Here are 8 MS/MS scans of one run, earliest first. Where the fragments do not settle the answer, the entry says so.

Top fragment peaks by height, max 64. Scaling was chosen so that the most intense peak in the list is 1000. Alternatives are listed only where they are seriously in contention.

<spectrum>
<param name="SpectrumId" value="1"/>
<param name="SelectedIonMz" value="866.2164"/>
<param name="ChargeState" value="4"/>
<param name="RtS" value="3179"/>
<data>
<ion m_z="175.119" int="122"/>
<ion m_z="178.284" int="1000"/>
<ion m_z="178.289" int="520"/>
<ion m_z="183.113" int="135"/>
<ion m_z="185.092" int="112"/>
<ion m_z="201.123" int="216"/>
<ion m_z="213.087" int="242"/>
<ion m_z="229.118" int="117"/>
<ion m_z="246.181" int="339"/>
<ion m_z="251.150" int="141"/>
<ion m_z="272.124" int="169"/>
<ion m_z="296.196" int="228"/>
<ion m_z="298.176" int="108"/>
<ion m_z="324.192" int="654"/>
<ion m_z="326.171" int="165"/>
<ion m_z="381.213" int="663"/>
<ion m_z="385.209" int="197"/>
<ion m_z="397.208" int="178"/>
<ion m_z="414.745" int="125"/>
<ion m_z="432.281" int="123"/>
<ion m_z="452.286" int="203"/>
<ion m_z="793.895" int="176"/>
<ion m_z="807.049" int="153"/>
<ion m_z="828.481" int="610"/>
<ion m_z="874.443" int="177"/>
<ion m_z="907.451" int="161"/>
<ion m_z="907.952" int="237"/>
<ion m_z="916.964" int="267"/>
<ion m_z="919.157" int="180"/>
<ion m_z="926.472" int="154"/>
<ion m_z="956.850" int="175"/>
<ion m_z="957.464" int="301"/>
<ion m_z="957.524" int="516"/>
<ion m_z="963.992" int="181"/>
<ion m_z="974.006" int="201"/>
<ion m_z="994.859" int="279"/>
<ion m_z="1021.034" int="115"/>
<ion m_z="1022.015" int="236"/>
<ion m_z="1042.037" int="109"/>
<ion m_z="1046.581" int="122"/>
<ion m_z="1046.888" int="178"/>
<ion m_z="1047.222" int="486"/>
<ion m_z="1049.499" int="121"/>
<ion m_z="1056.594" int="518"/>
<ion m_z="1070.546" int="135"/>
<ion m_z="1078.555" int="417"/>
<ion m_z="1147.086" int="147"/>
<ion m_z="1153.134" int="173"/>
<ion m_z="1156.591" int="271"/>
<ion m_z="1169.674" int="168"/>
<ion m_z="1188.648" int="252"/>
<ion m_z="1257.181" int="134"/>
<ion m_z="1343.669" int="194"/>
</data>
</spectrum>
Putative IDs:
- (pyro)-QVIGVDINQHAVDTINRGEIHIVEPDLASVVK 90%
Share of listed intensity explained: 55%
Taxon: Escherichia coli
Residues whose order the peaks leave open: Q1-I3, D6-E19, P25-A28, S29-V30, V31-K32
Labelled peaks: 183.113 a2 | 185.092 PD-CO internal | 201.123 DI-CO internal | 213.087 PD internal | 229.118 DI internal | 246.181 y2 | 251.150 IH internal | 272.124 GVD internal | 296.196 a3 | 324.192 b3 | 326.171 VEP internal | 381.213 b4 | 385.209 IGVD internal | 397.208 PDLA internal | 414.745 y8²⁺ | 432.281 y4 | 828.481 y8 | 957.524 y9 | 994.859 y27³⁺ | 1022.015 b19²⁺ | 1046.888 y29³⁺ | 1047.222 y29³⁺+i | 1056.594 y10 | 1078.555 b20²⁺ | 1147.086 b21²⁺ | 1169.674 y11

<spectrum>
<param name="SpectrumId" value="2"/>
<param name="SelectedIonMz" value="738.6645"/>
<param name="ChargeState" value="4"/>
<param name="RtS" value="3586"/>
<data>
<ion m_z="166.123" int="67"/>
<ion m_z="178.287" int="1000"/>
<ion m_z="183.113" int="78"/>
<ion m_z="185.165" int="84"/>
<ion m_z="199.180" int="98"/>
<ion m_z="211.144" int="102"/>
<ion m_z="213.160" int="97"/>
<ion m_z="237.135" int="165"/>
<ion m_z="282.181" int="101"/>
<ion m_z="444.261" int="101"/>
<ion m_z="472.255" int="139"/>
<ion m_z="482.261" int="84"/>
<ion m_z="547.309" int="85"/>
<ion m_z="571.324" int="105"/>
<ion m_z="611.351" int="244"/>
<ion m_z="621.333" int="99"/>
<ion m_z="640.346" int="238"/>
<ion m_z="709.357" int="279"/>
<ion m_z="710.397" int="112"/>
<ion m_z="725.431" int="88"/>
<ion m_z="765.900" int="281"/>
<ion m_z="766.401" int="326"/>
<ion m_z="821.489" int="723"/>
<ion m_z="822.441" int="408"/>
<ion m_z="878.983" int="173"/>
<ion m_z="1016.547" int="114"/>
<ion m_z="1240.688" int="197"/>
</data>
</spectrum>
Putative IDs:
- HRIPETPLTEDQIIIFQVPIPEPLR 90%
Share of listed intensity explained: 48%
Taxon: Escherichia coli
Residues whose order the peaks leave open: H1-Q12, F16-Q17, P19-I20, P21-R25
Labelled peaks: 472.255 FQVP internal | 611.351 y5 | 709.357 b12²⁺ | 765.900 b13²⁺ | 766.401 b13²⁺+i | 821.489 y7 | 822.441 b14²⁺ | 878.983 b15²⁺ | 1016.547 b17²⁺

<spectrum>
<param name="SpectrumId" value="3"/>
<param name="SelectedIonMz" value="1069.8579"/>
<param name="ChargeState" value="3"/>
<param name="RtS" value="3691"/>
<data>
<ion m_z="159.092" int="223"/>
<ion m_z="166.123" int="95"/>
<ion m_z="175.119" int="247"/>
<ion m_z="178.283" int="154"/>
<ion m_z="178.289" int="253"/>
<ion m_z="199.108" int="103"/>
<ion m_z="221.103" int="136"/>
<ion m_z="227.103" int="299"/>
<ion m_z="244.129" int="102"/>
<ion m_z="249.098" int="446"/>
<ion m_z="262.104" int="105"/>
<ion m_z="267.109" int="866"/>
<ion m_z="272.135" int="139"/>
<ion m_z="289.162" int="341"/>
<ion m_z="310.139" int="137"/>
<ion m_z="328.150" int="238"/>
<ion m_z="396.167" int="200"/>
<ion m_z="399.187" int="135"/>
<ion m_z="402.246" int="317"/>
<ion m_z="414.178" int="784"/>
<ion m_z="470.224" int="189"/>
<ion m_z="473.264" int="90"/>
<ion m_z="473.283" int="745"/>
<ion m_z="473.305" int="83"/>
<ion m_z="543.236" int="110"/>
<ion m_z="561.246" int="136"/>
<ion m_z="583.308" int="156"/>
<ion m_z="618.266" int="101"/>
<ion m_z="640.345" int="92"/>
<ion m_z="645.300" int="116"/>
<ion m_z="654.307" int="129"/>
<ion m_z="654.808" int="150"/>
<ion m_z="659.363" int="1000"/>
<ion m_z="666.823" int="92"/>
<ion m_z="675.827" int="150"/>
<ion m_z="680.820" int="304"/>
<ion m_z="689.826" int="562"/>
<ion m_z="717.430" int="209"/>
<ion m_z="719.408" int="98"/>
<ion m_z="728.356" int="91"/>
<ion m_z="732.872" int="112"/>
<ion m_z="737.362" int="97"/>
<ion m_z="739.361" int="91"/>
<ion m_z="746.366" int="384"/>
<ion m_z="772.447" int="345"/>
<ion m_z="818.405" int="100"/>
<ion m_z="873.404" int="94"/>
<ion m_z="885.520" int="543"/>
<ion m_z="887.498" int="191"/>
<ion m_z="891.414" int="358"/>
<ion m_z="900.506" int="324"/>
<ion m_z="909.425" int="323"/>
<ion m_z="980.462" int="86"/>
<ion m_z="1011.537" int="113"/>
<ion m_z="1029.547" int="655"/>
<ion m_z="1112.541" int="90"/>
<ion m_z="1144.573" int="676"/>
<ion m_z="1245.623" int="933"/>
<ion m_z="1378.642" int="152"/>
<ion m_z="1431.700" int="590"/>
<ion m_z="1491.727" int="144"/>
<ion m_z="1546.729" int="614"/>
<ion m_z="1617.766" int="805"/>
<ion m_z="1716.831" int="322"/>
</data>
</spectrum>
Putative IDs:
- EHFFGKYPETAALVADWTDEQIWALNR 99%
Share of listed intensity explained: 84%
Taxon: Escherichia coli
Residues whose order the peaks leave open: E1-H2, P8-A11
Labelled peaks: 159.092 W immonium | 175.119 y1 | 199.108 PE-CO internal | 227.103 PE internal | 244.129 TAA internal | 249.098 b2-H2O | 267.109 b2 | 272.135 y2-NH3 | 289.162 y2 | 310.139 PET-H2O internal | 328.150 PET internal | 396.167 b3-H2O | 399.187 PETA internal | 402.246 y3 | 414.178 b3 | 470.224 PETAA internal | 473.283 y4 | 543.236 b4-H2O | 561.246 b4 | 583.308 PETAAL internal | 618.266 b5 | 645.300 b11-H2O²⁺ | 654.307 b11²⁺ | 654.808 b11²⁺+i | 659.363 y5 | 680.820 b12-H2O²⁺ | 689.826 b12²⁺ | 728.356 b6-H2O | 737.362 b13-H2O²⁺ | 746.366 b6 | 772.447 y6 | 891.414 b7-H2O | 900.506 y7 | 909.425 b7 | 1011.537 y8-H2O | 1029.547 y8 | 1144.573 y9 | 1245.623 y10 | 1378.642 b12 | 1431.700 y11 | 1491.727 b13 | 1546.729 y12 | 1617.766 y13 | 1716.831 y14

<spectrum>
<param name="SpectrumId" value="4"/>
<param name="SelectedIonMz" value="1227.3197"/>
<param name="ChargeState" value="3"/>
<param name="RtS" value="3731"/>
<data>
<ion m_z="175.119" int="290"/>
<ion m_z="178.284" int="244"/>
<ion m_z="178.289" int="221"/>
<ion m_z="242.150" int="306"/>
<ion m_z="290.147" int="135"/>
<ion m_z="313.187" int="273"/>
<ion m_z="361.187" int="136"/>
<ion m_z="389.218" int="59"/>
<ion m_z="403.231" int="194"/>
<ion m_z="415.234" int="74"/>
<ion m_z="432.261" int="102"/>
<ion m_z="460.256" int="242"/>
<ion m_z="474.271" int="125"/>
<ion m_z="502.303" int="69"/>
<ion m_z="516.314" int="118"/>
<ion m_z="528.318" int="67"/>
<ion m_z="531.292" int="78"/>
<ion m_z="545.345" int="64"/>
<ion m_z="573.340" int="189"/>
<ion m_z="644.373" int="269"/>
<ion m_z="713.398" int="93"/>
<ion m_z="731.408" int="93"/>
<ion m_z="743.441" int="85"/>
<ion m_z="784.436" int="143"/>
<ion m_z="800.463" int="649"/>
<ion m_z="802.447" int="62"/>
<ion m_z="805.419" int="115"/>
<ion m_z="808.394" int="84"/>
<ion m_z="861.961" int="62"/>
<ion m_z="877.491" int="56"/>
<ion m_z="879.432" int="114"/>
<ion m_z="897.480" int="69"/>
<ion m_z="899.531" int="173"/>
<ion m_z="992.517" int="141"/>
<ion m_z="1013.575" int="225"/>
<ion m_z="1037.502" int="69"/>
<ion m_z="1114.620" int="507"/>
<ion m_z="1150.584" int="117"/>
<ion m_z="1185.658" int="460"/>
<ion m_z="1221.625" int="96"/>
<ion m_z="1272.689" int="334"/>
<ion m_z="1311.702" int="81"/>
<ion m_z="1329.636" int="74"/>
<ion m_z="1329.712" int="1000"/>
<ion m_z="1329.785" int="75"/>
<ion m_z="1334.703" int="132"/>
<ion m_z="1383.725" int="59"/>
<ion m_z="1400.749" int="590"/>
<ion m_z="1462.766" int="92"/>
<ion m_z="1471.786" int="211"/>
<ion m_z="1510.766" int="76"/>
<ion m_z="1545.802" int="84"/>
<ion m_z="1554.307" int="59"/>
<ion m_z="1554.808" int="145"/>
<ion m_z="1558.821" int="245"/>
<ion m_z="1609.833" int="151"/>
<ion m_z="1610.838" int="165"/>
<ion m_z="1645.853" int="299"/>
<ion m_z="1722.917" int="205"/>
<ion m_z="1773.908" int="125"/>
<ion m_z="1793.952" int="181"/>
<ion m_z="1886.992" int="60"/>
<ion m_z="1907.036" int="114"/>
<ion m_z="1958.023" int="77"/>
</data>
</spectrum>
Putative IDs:
- AAVAFLGTAIDAGHTNVLALQSSAAGSATNVGVQILDR 99%
Share of listed intensity explained: 82%
Taxon: Escherichia coli
Residues whose order the peaks leave open: A1-V3, G7-T8, I10-N16
Labelled peaks: 175.119 y1 | 242.150 b3 | 290.147 y2 | 313.187 b4 | 389.218 AVAF internal | 403.231 y3 | 432.261 a5 | 460.256 b5 | 516.314 y4 | 545.345 a6 | 573.340 b6 | 644.373 y5 | 713.398 b8-H2O | 731.408 b8 | 743.441 y6 | 784.436 b9-H2O | 800.463 y7 | 802.447 b9 | 805.419 b17²⁺ | 861.961 b18²⁺ | 897.480 b19²⁺ | 899.531 y8 | 1013.575 y9 | 1114.620 y10 | 1185.658 y11 | 1272.689 y12 | 1311.702 y13-H2O | 1329.712 y13 | 1383.725 y14-NH3 | 1400.749 y14 | 1471.786 y15 | 1510.766 b16 | 1545.802 y32-NH3²⁺ | 1554.307 y32²⁺ | 1554.808 y32²⁺+i | 1558.821 y16 | 1609.833 b17 | 1610.838 y33²⁺ | 1645.853 y17 | 1722.917 b18 | 1773.908 y18 | 1793.952 b19 | 1886.992 y19 | 1907.036 b20 | 1958.023 y20

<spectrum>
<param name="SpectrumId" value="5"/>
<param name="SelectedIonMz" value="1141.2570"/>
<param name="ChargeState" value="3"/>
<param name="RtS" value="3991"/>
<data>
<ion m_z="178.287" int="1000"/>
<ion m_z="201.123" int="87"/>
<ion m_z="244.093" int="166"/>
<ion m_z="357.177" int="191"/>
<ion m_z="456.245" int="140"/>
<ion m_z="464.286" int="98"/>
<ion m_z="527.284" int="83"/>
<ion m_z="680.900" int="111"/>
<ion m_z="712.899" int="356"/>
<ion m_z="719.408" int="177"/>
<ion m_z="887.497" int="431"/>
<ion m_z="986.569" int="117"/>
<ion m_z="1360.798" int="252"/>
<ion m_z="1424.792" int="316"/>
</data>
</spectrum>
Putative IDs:
- NELVAAMGEENQTLNLAAQPPAVVLM(ox)AGLQGAGK 60%
Labelled peaks: 244.093 b2 | 357.177 b3 | 456.245 b4 | 464.286 PPAVV internal | 527.284 b5 | 680.900 y15-CH4SO²⁺ | 712.899 y15²⁺ | 1360.798 y15-CH4SO | 1424.792 y15

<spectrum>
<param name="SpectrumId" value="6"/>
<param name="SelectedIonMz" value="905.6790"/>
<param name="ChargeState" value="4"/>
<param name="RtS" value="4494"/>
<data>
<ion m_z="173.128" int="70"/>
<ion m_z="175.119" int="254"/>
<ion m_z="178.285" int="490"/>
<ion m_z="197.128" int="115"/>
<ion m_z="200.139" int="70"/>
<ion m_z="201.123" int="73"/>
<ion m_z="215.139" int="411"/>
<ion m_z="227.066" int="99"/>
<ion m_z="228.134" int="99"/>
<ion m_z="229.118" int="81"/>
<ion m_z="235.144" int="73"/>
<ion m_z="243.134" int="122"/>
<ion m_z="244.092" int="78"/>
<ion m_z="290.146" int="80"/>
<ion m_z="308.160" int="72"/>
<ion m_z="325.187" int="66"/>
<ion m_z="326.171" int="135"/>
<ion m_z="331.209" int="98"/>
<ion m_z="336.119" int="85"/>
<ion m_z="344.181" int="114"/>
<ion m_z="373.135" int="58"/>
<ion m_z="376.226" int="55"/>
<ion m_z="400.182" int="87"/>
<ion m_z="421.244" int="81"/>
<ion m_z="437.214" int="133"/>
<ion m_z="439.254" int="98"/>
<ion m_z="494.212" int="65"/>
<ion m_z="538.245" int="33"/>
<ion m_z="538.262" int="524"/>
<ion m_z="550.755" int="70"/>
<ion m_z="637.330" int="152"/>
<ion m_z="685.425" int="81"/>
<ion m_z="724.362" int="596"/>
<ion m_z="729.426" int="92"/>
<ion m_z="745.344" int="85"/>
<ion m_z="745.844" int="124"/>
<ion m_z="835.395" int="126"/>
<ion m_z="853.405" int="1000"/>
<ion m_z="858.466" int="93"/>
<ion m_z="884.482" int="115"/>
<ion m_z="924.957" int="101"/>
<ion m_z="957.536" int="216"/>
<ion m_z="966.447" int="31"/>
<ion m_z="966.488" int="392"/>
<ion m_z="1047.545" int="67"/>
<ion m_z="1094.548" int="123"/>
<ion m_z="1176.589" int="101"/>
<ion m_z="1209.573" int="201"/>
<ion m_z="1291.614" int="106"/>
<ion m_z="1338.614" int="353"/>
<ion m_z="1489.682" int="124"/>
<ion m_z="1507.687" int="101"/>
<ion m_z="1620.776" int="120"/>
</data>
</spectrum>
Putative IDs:
- EITLEAARYEDESLNLGDYVEDQIESVTFDR 99%
Share of listed intensity explained: 77%
Taxon: Escherichia coli
Residues whose order the peaks leave open: E1-I2, L4-R8, E12-S13, N15-V20
Labelled peaks: 173.128 SL-CO internal | 175.119 y1 | 200.139 LN-CO internal | 201.123 SL internal | 215.139 a2 | 228.134 LN internal | 229.118 VE internal | 243.134 b2 | 244.092 DQ internal | 290.146 y2 | 326.171 b3-H2O | 336.119 GDY internal | 344.181 b3 | 373.135 EDQ internal | 400.182 NLGD internal | 437.214 y3 | 439.254 b4-H2O | 538.262 y4 | 637.330 y5 | 724.362 y6 | 745.344 b13-H2O²⁺ | 745.844 b13-H2O²⁺+i | 835.395 y7-H2O | 853.405 y7 | 884.482 b8 | 966.488 y8 | 1047.545 b9 | 1094.548 y9 | 1176.589 b10 | 1209.573 y10 | 1291.614 b11 | 1338.614 y11 | 1489.682 b13-H2O | 1507.687 b13 | 1620.776 b14
Likely co-fragmented peptide: FSPGYMAMAHQLPVAGVVEAVIDGVR, charge 3, m/z 905.47; its peaks: 331.209 y3 | 729.426 y7 | 858.466 y8 | 957.536 y9

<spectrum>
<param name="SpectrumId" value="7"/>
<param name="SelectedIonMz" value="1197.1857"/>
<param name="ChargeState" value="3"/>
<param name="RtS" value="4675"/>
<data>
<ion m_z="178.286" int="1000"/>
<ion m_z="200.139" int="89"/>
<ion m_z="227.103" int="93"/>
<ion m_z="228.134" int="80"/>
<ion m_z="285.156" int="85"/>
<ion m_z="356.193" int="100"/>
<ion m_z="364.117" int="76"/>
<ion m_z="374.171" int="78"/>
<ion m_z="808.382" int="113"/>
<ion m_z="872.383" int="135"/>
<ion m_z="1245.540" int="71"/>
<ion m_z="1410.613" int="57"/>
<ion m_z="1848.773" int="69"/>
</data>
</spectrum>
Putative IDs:
- NLGALYDVEAWTDM(ox)FPEFGGDSSAQTDNFM(ox)TK 60%
Labelled peaks: 200.139 a2 | 228.134 b2 | 285.156 b3 | 356.193 b4 | 364.117 TDM(ox) internal | 374.171 FPE internal | 808.382 y7-CH4SO | 872.383 y7 | 1245.540 y11 | 1410.613 y14-CH4SO

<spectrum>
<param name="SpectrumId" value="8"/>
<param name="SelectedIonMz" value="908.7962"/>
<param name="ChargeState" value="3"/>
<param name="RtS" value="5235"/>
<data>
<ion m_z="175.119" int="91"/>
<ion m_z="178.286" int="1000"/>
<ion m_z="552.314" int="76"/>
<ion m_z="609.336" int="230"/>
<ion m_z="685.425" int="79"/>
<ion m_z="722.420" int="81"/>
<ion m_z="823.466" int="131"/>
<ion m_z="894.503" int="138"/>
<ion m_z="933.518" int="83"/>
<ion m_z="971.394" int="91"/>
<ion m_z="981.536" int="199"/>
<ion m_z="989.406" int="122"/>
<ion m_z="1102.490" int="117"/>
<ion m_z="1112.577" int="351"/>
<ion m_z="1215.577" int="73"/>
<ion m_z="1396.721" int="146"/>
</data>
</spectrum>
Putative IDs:
- ASEEQETDVLLIGGGIMSATLGTYLR 90%
Share of listed intensity explained: 61%
Taxon: Escherichia coli
Residues whose order the peaks leave open: A1-V9, G13-I16, T23-L25
Labelled peaks: 175.119 y1 | 552.314 y4 | 609.336 y5 | 722.420 y6 | 823.466 y7 | 894.503 y8 | 971.394 b9-H2O | 981.536 y9 | 989.406 b9 | 1102.490 b10 | 1112.577 y10 | 1215.577 b11 | 1396.721 y14

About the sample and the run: Origin (species): Escherichia coli. Experimental condition: run type: fraction series; strain: K12; material: affinity pull-down eluate from cell lysate; genotype: SPA-tagged yacL; treatment: anti-FLAG pull-down, bait YacL; extract: sulfo-SDA crosslinked tryptic peptides, peptide size exclusion fraction; fraction: SEC fraction 06. Protein cleavage by trypsin. Note that the instrument was Orbitrap Fusion Lumos.